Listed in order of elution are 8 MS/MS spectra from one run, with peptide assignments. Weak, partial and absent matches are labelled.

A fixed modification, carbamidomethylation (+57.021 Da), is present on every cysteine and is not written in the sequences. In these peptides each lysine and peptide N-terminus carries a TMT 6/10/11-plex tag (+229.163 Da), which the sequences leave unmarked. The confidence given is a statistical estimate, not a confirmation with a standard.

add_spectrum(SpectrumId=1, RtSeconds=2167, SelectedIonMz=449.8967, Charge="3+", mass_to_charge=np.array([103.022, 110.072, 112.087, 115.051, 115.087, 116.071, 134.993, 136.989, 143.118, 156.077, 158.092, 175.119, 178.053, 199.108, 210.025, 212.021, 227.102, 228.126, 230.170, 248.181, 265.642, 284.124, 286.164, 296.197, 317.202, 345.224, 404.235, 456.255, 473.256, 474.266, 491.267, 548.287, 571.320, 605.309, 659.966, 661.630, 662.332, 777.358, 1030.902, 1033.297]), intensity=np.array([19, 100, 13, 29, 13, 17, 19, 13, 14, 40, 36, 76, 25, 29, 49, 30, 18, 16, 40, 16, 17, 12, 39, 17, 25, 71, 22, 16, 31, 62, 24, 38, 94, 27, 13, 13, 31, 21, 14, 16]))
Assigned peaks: 175.119 -> y1+, 345.224 -> y3+, 474.266 -> y4+, 571.320 -> y5+, 286.164 -> y5++, 317.202 -> b1+, 404.235 -> b2+, 491.267 -> b3+, 548.287 -> b4+, 605.309 -> b5+, 662.332 -> b6+, 777.358 -> b7+, 158.092 -> y1-NH3+, 456.255 -> y4-H2O+, 473.256 -> b3-H2O+, 115.051 -> GG internal, 199.108 -> PE-CO internal, 227.102 -> PE internal, 284.124 -> PEG internal, 112.087 -> immonium R-NH3, 230.170 -> intact tag
Best hit: SSSGGGDPEGLR
Probability correct: 0.99
Other possibilities: none
Chemical formula: C51[13C]4H91N16[15N]O22 | Protein match: Monofunctional C1-tetrahydrofolate synthase, mitochondrial (Mthfd1l, Q3V3R1) | Protein positions: 36-47 | Observed mass: 1346.668 Da

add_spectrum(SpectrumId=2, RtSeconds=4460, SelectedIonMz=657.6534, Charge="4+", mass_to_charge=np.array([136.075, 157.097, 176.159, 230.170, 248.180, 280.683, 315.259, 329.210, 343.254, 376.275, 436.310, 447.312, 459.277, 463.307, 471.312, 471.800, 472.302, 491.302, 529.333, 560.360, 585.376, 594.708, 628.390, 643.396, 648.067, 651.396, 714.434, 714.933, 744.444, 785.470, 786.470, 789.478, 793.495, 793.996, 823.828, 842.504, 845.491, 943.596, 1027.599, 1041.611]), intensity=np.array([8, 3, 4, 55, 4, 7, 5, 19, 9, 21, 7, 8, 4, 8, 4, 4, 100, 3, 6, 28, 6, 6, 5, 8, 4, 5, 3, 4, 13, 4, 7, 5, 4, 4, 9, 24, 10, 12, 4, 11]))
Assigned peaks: 376.275 -> y1+, 463.307 -> y2+, 560.360 -> y3+, 280.683 -> y3++, 329.210 -> y4++, 744.444 -> y5+, 845.491 -> y6+, 1041.611 -> y8+, 842.504 -> y12++, 343.254 -> b1+, 471.312 -> b2+, 943.596 -> b4+, 472.302 -> b4++, 793.495 -> b8++, 529.333 -> b8+++, 594.708 -> b10+++, 628.390 -> b11+++, 785.470 -> y11-NH3++, 315.259 -> a1+, 643.396 -> PSTK internal, 230.170 -> intact tag, 793.996 -> b8++ iso1
Best hit: IQKDPSTKPVTSPPSK picked at isotope +1
Probability correct: 0.99
Other possibilities: none
Chemical formula: C107[13C]16H208N24[15N]4O33 | Protein match: Inactive tyrosine-protein kinase PEAK1 (Peak1, Q69Z38) | Protein positions: 841-856 | Observed mass: 2626.584 Da (M+1 peak)

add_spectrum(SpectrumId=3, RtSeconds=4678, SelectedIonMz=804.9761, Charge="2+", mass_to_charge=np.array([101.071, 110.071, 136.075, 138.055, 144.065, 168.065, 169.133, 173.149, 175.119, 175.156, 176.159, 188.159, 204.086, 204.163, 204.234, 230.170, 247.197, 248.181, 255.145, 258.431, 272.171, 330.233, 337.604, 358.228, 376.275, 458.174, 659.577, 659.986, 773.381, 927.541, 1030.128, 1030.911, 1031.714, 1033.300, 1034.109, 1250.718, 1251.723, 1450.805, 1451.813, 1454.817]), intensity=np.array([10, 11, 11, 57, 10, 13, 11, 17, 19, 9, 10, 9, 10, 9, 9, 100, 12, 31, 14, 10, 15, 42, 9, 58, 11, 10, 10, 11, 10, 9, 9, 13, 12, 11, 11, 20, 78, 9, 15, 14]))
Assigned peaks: 175.119 -> y1+, 272.171 -> y2+, 1250.718 -> y12+, 358.228 -> b1+, 255.145 -> y2-NH3+, 330.233 -> a1+, 101.071 -> immonium Q, 230.170 -> intact tag, 1251.723 -> y12+ iso1
Best hit: QPVQGSAQVVIPR picked at isotope +1
Probability correct: 0.70
Other possibilities: something else, 0.30
Observed mass: 1607.938 Da (M+1 peak)

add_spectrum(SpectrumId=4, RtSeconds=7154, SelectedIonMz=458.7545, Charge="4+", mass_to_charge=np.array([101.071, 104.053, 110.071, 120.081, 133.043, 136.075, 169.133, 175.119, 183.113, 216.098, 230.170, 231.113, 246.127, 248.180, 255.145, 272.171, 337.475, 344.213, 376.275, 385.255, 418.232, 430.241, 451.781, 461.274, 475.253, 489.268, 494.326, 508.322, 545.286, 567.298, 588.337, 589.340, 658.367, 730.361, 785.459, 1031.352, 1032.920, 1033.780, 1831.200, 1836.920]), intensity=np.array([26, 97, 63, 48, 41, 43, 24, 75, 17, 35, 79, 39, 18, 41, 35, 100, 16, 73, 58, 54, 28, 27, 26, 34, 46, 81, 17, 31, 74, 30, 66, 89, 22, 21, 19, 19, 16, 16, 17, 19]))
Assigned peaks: 175.119 -> y1+, 430.241 -> y4+, 567.298 -> y5+, 730.361 -> y6+, 344.213 -> b1+, 475.253 -> b2+, 101.071 -> immonium Q, 104.053 -> immonium M, 110.071 -> immonium H, 136.075 -> immonium Y, 230.170 -> intact tag
Best hit: NMALLSQLYHSPAR picked at isotope +2
Probability correct: 0.75
Other possibilities: NMALLSQLYHSAPR picked at isotope +2, 0.05; something else, 0.20
The order of two neighbouring residues is in doubt.
Observed mass: 1830.989 Da (M+2 peak)

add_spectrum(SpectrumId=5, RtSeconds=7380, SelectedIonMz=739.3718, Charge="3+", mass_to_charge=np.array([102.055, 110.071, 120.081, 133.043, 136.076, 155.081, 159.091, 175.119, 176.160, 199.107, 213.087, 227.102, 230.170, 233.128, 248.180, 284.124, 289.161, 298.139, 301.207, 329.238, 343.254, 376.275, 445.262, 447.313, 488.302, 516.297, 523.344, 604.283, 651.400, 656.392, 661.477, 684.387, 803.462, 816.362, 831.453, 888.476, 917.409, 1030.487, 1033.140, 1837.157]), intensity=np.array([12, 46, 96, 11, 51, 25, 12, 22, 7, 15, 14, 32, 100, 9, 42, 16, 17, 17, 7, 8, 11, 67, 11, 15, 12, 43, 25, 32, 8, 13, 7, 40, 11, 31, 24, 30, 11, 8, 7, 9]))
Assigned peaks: 175.119 -> y1+, 289.161 -> y2+, 604.283 -> y4+, 816.362 -> y6+, 917.409 -> y7+, 1030.487 -> y8+, 301.207 -> b1+, 445.262 -> b3+, 516.297 -> b4+, 684.387 -> b6+, 831.453 -> b7+, 888.476 -> b8+, 488.302 -> a4+, 656.392 -> a6+, 803.462 -> a7+, 284.124 -> GPE internal, 298.139 -> PEA internal, 102.055 -> immonium E, 120.081 -> immonium F, 159.091 -> immonium W, 230.170 -> intact tag
Best hit: AGSAPAFGPEALTPDWENR picked at isotope +1
Probability correct: 0.99
Other possibilities: none
Chemical formula: C96[13C]4H148N25[15N]O31 | Protein match: Proteasome subunit beta type-6 (Psmb6, Q60692) | Protein positions: 10-28 | Observed mass: 2215.094 Da (M+1 peak)

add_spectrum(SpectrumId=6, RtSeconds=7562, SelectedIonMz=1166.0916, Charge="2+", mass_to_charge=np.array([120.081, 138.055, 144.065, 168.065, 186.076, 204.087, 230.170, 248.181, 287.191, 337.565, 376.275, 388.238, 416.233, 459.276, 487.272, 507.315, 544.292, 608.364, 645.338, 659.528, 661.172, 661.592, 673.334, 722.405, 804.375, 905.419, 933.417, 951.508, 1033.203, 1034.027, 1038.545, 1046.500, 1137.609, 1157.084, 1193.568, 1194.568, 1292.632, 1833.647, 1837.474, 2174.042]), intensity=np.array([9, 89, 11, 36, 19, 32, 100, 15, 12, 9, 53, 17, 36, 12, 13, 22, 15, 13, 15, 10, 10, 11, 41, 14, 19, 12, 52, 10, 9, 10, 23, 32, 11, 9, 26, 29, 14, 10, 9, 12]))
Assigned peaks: 376.275 -> y1+, 507.315 -> y2+, 608.364 -> y3+, 722.405 -> y4+, 951.508 -> y6+, 1038.545 -> y7+, 1137.609 -> y8+, 287.191 -> b1+, 416.233 -> b2+, 487.272 -> b3+, 544.292 -> b4+, 673.334 -> b5+, 804.375 -> b6+, 933.417 -> b7+, 1046.500 -> b8+, 1193.568 -> b9+, 1292.632 -> b10+, 388.238 -> a2+, 459.276 -> a3+, 645.338 -> a5+, 905.419 -> a7+, 1157.084 -> precursor-NH3++, 120.081 -> immonium F, 230.170 -> intact tag, 1194.568 -> b9+ iso1
Best hit: GEAGEMELFVSTQNTMK picked at isotope +1
Probability correct: 0.99
Other possibilities: none
Chemical formula: C94[13C]8H166N22[15N]2O33S2 | Protein match: Xanthine dehydrogenase/oxidase (Xdh, Q00519) | Protein positions: 758-774 | Observed mass: 2330.169 Da (M+1 peak)

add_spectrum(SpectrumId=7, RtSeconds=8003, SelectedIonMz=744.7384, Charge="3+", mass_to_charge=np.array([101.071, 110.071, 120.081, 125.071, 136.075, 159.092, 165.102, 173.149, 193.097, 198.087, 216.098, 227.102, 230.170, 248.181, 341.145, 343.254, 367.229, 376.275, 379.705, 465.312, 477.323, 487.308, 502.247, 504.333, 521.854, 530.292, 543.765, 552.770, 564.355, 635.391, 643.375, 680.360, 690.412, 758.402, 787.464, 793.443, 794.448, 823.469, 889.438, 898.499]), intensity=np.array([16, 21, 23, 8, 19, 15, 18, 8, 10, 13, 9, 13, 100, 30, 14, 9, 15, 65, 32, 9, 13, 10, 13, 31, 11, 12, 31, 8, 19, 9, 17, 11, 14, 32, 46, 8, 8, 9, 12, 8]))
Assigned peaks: 376.275 -> y1+, 504.333 -> y2+, 690.412 -> y3+, 787.464 -> y4+, 367.229 -> b1+, 530.292 -> b2+, 643.375 -> b3+, 758.402 -> b4+, 379.705 -> b4++, 889.438 -> b5+, 502.247 -> b6++, 552.770 -> b7++, 487.308 -> y2-NH3+, 898.499 -> y5-NH3+, 543.765 -> b7-H2O++, 198.087 -> NT-H2O internal, 216.098 -> NT internal, 101.071 -> immonium Q, 110.071 -> immonium H, 136.075 -> immonium Y, 159.092 -> immonium W, 230.170 -> intact tag
Best hit: HYLDMNTVLQPWQK picked at isotope +1
Probability correct: 0.99
Other possibilities: none
Chemical formula: C97[13C]8H161N23[15N]2O26S | Protein match: E3 ubiquitin-protein ligase RNF213 (Rnf213, E9Q555) | Protein positions: 3131-3144 | Observed mass: 2231.193 Da (M+1 peak)

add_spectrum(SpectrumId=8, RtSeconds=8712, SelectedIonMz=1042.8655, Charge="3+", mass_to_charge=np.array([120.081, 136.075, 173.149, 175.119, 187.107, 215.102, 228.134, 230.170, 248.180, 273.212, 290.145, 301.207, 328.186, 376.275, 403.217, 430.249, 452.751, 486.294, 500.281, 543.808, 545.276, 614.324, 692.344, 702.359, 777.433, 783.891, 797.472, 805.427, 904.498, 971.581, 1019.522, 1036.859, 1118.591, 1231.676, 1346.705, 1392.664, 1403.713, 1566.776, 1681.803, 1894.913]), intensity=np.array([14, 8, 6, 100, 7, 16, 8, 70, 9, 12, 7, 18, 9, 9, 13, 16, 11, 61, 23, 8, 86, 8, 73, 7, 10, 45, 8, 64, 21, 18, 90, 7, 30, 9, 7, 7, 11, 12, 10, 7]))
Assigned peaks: 175.119 -> y1+, 290.145 -> y2+, 500.281 -> y4+, 614.324 -> y5+, 971.581 -> y6+, 486.294 -> y6++, 543.808 -> y7++, 1403.713 -> y10+, 702.359 -> y10++, 1566.776 -> y11+, 783.891 -> y11++, 1681.803 -> y12+, 1894.913 -> y14+, 301.207 -> b1+, 430.249 -> b2+, 545.276 -> b3+, 692.344 -> b4+, 805.427 -> b5+, 904.498 -> b6+, 1019.522 -> b7+, 1118.591 -> b8+, 1231.676 -> b9+, 273.212 -> a1+, 777.433 -> a5+, 1036.859 -> precursor-NH3+++, 187.107 -> VD-CO internal, 215.102 -> VD internal, 228.134 -> IN internal, 328.186 -> IVD internal, 120.081 -> immonium F, 136.075 -> immonium Y, 230.170 -> intact tag
Best hit: AEDFIVDVINVDYGMEDKNPIDR picked at isotope +1
Probability correct: 0.99
Other possibilities: none
Chemical formula: C132[13C]8H219N31[15N]2O45S | Protein match: Deoxynucleoside triphosphate triphosphohydrolase SAMHD1 (Samhd1, Q60710) | Protein positions: 537-559 | Observed mass: 3125.575 Da (M+1 peak)

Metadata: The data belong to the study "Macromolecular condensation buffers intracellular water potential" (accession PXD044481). The biological source of the sample is Mus musculus. The sample: material: primary lung fibroblasts; tmt channels: control, hypoosmotic, hyperosmotic, low temperature, high temperature (duplicates) mixed in one run. Digest: trypsin. Recorded with HCD fragmentation (instrument: Q Exactive).